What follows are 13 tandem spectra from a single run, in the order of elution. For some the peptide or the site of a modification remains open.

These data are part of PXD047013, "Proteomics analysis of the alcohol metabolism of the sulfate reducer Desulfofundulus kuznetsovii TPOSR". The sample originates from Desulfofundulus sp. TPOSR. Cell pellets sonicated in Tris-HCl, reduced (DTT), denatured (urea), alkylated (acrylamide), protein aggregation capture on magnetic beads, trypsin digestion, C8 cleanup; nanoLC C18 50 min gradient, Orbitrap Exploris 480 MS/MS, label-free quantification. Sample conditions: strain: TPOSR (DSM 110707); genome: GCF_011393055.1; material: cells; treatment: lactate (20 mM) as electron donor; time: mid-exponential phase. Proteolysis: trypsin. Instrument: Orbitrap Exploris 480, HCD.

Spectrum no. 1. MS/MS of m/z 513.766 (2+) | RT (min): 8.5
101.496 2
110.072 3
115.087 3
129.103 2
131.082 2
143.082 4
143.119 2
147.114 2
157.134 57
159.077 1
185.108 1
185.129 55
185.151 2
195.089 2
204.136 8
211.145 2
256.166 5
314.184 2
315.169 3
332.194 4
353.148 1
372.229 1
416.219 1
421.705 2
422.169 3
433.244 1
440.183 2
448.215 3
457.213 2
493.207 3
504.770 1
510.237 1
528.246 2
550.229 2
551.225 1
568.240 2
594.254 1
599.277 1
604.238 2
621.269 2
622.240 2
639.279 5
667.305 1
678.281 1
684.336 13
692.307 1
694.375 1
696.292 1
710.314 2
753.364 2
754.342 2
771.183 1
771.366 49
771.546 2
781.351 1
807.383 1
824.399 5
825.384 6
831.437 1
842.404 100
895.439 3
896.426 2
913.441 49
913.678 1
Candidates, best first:
  LAASN[Ammonia-loss]GPTQGK [0.70]
Measured neutral mass: 1025.517 Da
Peak assignments: y1 +K (147.11), y2 +G (204.14), y3 +Q (332.19), y4 +T (433.24), y7 +N[Ammonia-loss]GP (684.34), y8 +S (771.37), y9 +A (842.40), y9^2 (421.71), y10 +A (913.44), b2 +LA (185.13), b3 +A (256.17), y1-H2O (129.10), y3-H2O (314.18), y3-NH3 (315.17), y4-NH3 (416.22), y7-NH3 (667.31), y8-H2O (753.36), y8-NH3 (754.34), y9-H2O (824.40), y9-NH3 (825.38), y10-H2O (895.44), y10-H2O^2 (448.22), a2 (157.13), internal AA-CO (115.09), internal AS-CO (131.08), internal AA (143.08), internal AS (159.08), internal N[Ammonia-loss]GPT (353.15)

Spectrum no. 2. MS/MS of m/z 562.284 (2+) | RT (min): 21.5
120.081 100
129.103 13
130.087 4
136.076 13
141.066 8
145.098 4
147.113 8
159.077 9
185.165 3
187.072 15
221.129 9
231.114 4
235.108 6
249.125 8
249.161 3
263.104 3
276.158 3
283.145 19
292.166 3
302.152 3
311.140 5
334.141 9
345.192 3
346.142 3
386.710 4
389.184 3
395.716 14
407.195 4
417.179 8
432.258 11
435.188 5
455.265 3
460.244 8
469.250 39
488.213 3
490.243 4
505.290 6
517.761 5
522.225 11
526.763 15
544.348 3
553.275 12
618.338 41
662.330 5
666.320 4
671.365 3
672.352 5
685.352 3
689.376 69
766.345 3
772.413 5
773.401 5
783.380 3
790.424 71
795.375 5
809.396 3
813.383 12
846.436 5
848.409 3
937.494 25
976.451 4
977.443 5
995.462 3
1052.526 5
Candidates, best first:
  ADFTAWREK [0.99]
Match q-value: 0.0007
Protein match: Uncharacterized conserved protein, DUF1015 family (SAMN02745219_02445, A0A1M6IWM8)
Measured neutral mass: 1122.553 Da
Stretches of unproven order: none
Peak assignments: y1 +K (147.11), y2 +E (276.16), y3 +R (432.26), y4 +W (618.34), y5 +A (689.38), y5^2 (345.19), y6 +T (790.42), y6^2 (395.72), y7 +F (937.49), y7^2 (469.25), y8 +D (1052.53), y8^2 (526.76), b2 +AD (187.07), b3 +F (334.14), b4 +T (435.19), b7 +AWR (848.41), b8 +E (977.44), y1-H2O (129.10), y1-NH3 (130.09), y5-H2O (671.37), y5-NH3 (672.35), y6-H2O (772.41), y6-NH3 (773.40), y6-H2O^2 (386.71), y7-H2O^2 (460.24), y8-H2O^2 (517.76), b4-H2O (417.18), b5-H2O (488.21), a2 (159.08), a4 (407.20), parent-H2O^2 (553.28), internal FT-CO (221.13), internal FT-H2O (231.11), internal DF-CO (235.11), internal FT (249.13), internal DF (263.10), imm(F) (120.08)

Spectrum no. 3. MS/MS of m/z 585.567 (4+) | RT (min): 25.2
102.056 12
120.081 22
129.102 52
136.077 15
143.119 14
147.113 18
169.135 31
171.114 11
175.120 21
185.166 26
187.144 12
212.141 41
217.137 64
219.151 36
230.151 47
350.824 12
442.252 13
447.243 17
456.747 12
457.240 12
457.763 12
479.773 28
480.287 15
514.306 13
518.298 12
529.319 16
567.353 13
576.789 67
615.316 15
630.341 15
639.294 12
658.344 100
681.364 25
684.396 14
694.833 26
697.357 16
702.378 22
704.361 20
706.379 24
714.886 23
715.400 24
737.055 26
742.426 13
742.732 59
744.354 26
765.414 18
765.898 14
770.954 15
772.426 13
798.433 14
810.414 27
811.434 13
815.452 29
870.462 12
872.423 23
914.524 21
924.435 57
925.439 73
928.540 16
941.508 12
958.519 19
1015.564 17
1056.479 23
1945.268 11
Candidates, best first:
  IGTGEKE[Dehydrated]LTLGNETVLFRHDK [0.40]
  IGT[Dehydrated]GEKELTLGNETVLFRHDK [0.30]
  IGTGE[Dehydrated]KELTLGNETVLFRHDK [0.15]
Protein match: CO-methylating acetyl-CoA synthase corrinoid iron-sulfur protein large subunit (SAMN02745219_00979, A0A1M6DNA6)
Measured neutral mass: 2338.239 Da
Peak assignments (top candidate): y1 +K (147.11), y5 (702.38), y6 +L (815.45), y7 +V (914.52), y7^2 (457.76), y8 +T (1015.56), y11^2 +GNE (658.34), y12^2 +L (714.89), y13^2 +T (765.41), y16^2 +KE[Dehydrated]L (941.51), y20^3 (742.73), b2 +IG (171.11), b7 (697.36), y1-H2O (129.10), y6-NH3 (798.43), y12-NH3^2 (706.38), b9-H2O^2 (447.24), b14-H2O^2 (704.36), a2 (143.12), imm(E) (102.06), imm(F) (120.08)

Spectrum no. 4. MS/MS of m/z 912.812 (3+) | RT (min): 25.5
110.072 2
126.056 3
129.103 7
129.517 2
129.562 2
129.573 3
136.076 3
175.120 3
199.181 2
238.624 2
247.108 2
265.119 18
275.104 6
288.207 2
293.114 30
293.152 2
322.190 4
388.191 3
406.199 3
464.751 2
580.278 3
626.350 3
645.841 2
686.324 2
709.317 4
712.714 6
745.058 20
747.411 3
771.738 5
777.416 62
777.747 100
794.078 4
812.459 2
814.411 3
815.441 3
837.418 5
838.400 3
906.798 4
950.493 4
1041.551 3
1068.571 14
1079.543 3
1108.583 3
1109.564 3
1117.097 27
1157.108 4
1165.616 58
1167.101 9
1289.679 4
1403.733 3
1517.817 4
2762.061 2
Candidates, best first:
  EYIPPPEQHKLNPLELKEEEFR as its M+1 isotope [0.99]
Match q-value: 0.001
Protein match: Rqc2 homolog RqcH (rqcH, A0A1M6BR34)
Measured neutral mass: 2735.414 Da (M+1 peak)
Stretches of unproven order: E1-Y2, P6-L11, P13-L14
Peak assignments: y1 +R (175.12), y2 +F (322.19), y4 +EE (580.28), y5 +E (709.32), y6 +K (837.42), y7 +L (950.49), y8 +E (1079.54), y10 +PL (1289.68), y11 +N (1403.73), y17^2 (1068.57), y18^2 +P (1117.10), y19^2 +P (1165.62), y19^3 (777.42), b2 +EY (293.11), b3 +I (406.20), y18-NH3^2 (1108.58), y19-NH3^2 (1157.11), b2-H2O (275.10), b3-H2O (388.19), a2 (265.12), parent-NH3^3 (906.80), imm(H) (110.07), imm(Y) (136.08), y19^3 13C (777.75)

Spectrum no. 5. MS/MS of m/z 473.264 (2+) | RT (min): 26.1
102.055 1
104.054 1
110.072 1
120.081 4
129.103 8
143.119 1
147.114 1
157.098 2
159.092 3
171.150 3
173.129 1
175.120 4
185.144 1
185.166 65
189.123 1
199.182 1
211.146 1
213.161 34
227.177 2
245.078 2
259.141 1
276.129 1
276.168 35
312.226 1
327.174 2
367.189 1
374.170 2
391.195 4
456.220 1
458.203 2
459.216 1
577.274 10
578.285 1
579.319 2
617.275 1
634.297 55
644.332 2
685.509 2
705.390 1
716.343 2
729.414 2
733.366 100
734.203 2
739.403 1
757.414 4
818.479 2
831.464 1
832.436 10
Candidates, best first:
  LVVGWDTR [0.99]
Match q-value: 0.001
Protein match: Phosphoglucosamine mutase (glmM, A0A1M6E4G1)
Measured neutral mass: 944.513 Da
Stretches of unproven order: none
Peak assignments: y1 +R (175.12), y2 +T (276.17), y3 +D (391.20), y4 +W (577.27), y5 +G (634.30), y6 +V (733.37), y6^2 (367.19), y7 +V (832.44), b2 +LV (213.16), b3 +V (312.23), y2-NH3 (259.14), y3-NH3 (374.17), y5-NH3 (617.28), y6-NH3 (716.34), a2 (185.17), internal VG-CO (129.10), internal VG (157.10), internal VGWD (458.20), imm(W) (159.09)

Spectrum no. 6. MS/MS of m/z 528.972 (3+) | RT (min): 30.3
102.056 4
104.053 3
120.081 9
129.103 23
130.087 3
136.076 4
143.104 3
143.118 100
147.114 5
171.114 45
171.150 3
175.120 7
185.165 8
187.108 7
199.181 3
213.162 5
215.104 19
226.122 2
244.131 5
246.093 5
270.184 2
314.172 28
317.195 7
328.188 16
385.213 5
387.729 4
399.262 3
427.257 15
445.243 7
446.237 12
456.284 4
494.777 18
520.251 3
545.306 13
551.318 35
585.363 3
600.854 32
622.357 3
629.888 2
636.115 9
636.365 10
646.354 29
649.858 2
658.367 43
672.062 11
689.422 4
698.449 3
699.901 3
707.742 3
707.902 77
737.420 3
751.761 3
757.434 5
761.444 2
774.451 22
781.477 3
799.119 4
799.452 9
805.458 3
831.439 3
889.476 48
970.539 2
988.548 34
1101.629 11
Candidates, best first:
  AVVDVLT[Formyl]AKTLEAAR [0.45]
  AVVDVLTAKT[Formyl]LEAAR [0.40]
Protein match: tRNA N6-adenosine threonylcarbamoyltransferase (tsaD, A0A6N7ILW0)
Measured neutral mass: 1583.894 Da
Peak assignments (top candidate): y1 +R (175.12), y3 +AA (317.20), y4 +E (446.24), y9 (988.55), y9^2 (494.78), y10 +L (1101.63), y10^2 (551.32), y11^2 +V (600.85), y12^2 +D (658.37), y13^2 +V (707.90), y14^2 +V (757.43), b2 +AV (171.11), b3 +V (270.18), b4 +D (385.21), y9-H2O (970.54), y12-NH3^2 (649.86), a2 (143.12), internal VL-CO (185.17), internal VD-CO (187.11), internal VL (213.16), internal VD (215.10), internal VVD (314.17), internal DVL (328.19), internal VDVL (427.26), imm(E) (102.06)

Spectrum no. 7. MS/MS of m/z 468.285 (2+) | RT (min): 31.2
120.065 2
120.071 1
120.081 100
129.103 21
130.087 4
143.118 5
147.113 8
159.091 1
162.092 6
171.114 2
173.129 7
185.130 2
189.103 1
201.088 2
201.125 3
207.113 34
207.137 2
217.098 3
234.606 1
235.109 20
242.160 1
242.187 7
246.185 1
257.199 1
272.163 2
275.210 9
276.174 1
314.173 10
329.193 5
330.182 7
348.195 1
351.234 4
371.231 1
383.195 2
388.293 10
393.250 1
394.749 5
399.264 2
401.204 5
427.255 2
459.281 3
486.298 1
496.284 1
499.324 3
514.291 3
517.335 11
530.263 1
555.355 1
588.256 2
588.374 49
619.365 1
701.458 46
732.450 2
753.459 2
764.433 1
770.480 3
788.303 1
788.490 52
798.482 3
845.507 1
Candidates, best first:
  FSIAELKK [0.99]
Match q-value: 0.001
Protein match: siroheme decarboxylase (SAMN02745219_03073, A0A1M6L7M8)
Measured neutral mass: 934.555 Da
Stretches of unproven order: none
Peak assignments: y1 +K (147.11), y2 +K (275.21), y3 +L (388.29), y4 +E (517.34), y5 +A (588.37), y6 +I (701.46), y6^2 (351.23), y7 +S (788.49), y7^2 (394.75), b2 +FS (235.11), b3 +I (348.20), y1-H2O (129.10), y1-NH3 (130.09), y2-H2O (257.20), y4-H2O (499.32), y7-H2O (770.48), b2-H2O (217.10), b3-H2O (330.18), b5-H2O (530.26), a2 (207.11), parent-H2O^2 (459.28), internal SI-CO (173.13), internal IA (185.13), internal AE (201.09), internal SI (201.13), internal LK (242.19), internal SIA (272.16), internal IAE (314.17), internal ELK (371.23), internal SIAE (401.20), internal IAEL (427.26), imm(F) (120.08)

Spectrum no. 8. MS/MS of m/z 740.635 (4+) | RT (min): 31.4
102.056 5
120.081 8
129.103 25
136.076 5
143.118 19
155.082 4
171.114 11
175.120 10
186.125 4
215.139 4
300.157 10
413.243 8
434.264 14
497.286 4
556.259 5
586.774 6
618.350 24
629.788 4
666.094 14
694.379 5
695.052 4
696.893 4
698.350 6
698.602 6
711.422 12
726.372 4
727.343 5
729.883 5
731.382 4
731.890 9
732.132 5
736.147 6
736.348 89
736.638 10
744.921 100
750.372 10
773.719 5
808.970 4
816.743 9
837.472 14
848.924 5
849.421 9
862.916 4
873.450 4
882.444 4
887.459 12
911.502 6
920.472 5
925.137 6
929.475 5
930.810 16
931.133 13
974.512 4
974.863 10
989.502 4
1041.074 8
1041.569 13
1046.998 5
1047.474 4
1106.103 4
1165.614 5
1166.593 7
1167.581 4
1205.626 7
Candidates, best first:
  GIELVEAEPYFGKPGVPGVDRPPTQLR, carrying a potassium ion in place of a proton (+37.956 Da) at an undetermined site [0.90]
Protein match: 2-oxoglutarate ferredoxin oxidoreductase subunit alpha (SAMN02745219_02100, A0A1M6HUB1)
Measured neutral mass: 2958.511 Da
Peak assignments: y1 +R (175.12), y6 (711.42), y7^2 +R (434.26), y11^2 (618.35), y14^2 +PGV (744.92), y15^2 +K (808.97), y16^2 +G (837.47), y19^2 +PYF (1041.07), y19^3 (694.38), y22^3 +E[Cation:K]AE (816.74), y24^3 +LV (887.46), b2 +GI (171.11), b3 +E (300.16), b4 +L (413.24), b13^2 (736.35), b16^2 +PGV (862.92), b19^2 +PGV (989.50), b20^2 +D (1047.00), b21^3 +R (750.37), b13-H2O^2 (727.34), a2 (143.12), parent-H2O^4 (736.15), internal PG (155.08), internal GK (186.13), imm(E) (102.06), imm(F) (120.08), imm(Y) (136.08), y19^2 13C (1041.57)

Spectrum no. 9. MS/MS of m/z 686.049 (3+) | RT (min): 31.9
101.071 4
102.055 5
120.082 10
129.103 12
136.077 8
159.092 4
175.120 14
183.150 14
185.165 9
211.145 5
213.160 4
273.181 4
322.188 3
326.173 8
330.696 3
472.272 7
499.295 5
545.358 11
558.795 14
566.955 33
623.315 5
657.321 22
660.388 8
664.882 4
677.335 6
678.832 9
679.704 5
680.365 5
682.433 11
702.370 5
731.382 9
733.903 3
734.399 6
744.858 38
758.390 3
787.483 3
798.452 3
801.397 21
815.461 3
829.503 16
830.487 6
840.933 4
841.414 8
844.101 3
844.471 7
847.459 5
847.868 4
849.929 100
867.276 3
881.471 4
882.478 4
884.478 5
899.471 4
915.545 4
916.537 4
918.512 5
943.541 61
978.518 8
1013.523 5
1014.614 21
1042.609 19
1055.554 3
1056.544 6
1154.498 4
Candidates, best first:
  EALARADSLEALEEIRIR as its M+1 isotope [0.55]
Measured neutral mass: 2055.125 Da (M+1 peak)
Peak assignments: y1 +R (175.12), y6 (815.46), y11^2 (664.88), b10 (1056.54), b16^2 (884.48), y6-NH3 (798.45), a1 (102.06), parent-H2O^3 (679.70)

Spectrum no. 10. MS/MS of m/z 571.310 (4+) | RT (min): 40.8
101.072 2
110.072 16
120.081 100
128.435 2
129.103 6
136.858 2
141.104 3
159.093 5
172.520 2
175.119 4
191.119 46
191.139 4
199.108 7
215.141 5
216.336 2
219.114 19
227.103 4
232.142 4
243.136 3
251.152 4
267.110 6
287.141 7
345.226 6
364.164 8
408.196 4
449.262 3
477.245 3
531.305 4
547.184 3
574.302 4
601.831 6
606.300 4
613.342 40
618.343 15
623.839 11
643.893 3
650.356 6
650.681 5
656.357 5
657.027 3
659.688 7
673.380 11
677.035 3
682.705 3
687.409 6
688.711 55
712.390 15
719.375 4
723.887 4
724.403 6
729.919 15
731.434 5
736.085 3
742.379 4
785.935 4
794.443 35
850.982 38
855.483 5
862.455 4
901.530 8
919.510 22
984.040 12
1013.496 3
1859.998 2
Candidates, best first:
  FAPEHLELVVRD[Methyl]PFSWLGR [0.65]
  FAPEHLELVVR[Methyl]DPFSWLGR [0.25]
Protein match: Histidinol dehydrogenase (hisD, A0A1M6IUS5)
Measured neutral mass: 2281.211 Da
Peak assignments (top candidate): y1 +R (175.12), y2 +G (232.14), y3 +L (345.23), y4 +W (531.31), y5 +S (618.34), y7 +PF (862.46), y9^2 +RD[Methyl] (574.30), y10^2 +V (623.84), y11^2 +V (673.38), y12^2 +L (729.92), y13^2 +E (794.44), y14^2 +L (850.98), y15^2 +H (919.51), y15^3 (613.34), y16^2 +E (984.04), y16^3 (656.36), y17^3 +P (688.71), y18^3 +A (712.39), b2 +FA (219.11), y13-NH3^2 (785.94), a2 (191.12), internal PE-CO (199.11), internal LE-CO (215.14), internal PE (227.10), internal LE (243.14), internal HL (251.15), internal EH (267.11), internal PEH (364.16), internal PEHL (477.25), internal PEHLEL (719.38), imm(H) (110.07), imm(F) (120.08), imm(W) (159.09)

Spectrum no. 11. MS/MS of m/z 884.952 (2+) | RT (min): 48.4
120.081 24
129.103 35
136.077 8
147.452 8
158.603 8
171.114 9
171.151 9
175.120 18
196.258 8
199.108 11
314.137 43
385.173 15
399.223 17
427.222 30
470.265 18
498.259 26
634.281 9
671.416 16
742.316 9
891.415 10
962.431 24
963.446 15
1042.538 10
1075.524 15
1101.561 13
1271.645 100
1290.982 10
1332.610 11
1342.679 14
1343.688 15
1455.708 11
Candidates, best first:
  PTDLAPVLAAWSEENR [0.99]
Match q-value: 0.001
Measured neutral mass: 1767.889 Da
Stretches of unproven order: P1-T2, P6-V7, A9-W11, S12-N15
Peak assignments: y1 +R (175.12), y5 (634.28), y8 +AAW (962.43), y9 +L (1075.52), y11 +PV (1271.65), y12 +A (1342.68), b2 +PT (199.11), b3 +D (314.14), b4 +L (427.22), b5 +A (498.26), a2 (171.11), a4 (399.22), a5 (470.27), y12 13C (1343.69)

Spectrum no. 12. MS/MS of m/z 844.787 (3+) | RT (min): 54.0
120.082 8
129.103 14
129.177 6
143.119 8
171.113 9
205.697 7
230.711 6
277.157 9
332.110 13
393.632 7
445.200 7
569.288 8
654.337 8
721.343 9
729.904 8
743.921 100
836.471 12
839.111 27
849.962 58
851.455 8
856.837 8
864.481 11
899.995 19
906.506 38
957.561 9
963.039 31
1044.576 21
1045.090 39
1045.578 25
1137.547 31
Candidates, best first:
  ESDIYLLPDPATFVVFPWR[Methyl]PR [0.30]
Measured neutral mass: 2531.339 Da
Peak assignments: y12^2 (743.92), y14^2 +PD (849.96), y15^2 +L (906.51), y16^2 +L (963.04), y17^2 +Y (1044.58), b3 +ESD (332.11), b4 +I (445.20), b6 +YL (721.34), parent-NH3^3 (839.11), internal IY (277.16), imm(F) (120.08)

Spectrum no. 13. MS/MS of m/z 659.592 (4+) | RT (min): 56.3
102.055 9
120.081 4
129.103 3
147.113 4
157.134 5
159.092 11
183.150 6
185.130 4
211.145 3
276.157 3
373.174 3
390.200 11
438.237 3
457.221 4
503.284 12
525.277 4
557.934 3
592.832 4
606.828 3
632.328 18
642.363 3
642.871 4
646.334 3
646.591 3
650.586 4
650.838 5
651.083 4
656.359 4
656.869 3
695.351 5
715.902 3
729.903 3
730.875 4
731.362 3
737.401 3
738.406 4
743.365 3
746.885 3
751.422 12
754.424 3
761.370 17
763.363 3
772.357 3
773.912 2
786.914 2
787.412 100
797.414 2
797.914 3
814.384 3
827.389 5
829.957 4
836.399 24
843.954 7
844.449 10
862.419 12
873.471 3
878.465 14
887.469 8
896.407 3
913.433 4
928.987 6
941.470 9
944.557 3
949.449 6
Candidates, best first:
  LANGVLWPIPIVFDISTEEINEK with a calcium ion in place of two protons (+37.947 Da) (unlocalised) [0.90]
Protein match: sulfate adenylyltransferase (SAMN02745219_03055, A0A1M6L4S9)
Measured neutral mass: 2634.339 Da
Peak assignments: y1 +K (147.11), y2 +E (276.16), y3 +N (390.20), y4 +I (503.28), y5 +E (632.33), y6 +E (761.37), y7 +T (862.42), y8 +S (949.45), y14^2 (836.40), y16^2 +PI (941.47), b2 +LA (185.13), b7 (754.42), y1-H2O (129.10), y3-NH3 (373.17), y6-H2O (743.37), y14-H2O^2 (827.39), b5-NH3 (438.24), b7-NH3 (737.40), a2 (157.13), imm(E) (102.06), imm(F) (120.08), imm(W) (159.09)